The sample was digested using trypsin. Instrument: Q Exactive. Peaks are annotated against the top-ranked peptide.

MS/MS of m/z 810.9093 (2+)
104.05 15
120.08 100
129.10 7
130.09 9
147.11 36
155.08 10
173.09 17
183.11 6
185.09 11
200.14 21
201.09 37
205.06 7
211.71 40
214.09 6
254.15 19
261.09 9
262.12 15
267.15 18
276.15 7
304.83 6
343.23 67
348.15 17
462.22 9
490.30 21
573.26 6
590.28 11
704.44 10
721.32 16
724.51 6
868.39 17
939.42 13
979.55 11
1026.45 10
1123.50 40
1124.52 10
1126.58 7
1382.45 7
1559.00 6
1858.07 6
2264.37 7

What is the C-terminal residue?
K, lysine.

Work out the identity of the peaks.
y1 147.11, y3 343.23, y4 490.30, y6 704.44, y8 979.55, y9 1126.58, b2 201.09, b3 348.15, y1-H2O 129.10, y1-NH3 130.09, a2 173.09, imm. M 104.05, imm. F 120.08

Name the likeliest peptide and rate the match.
AEFFM[Oxidation]QFTIFPVK (prob. 0.99)

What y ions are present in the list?
y1, y3, y4, y6, y8 and y9.

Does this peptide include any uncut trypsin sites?
It has none.

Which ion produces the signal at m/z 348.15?
m/z 348.15 corresponds to b3, i.e. the first 3 residues (AEF), charge 1+.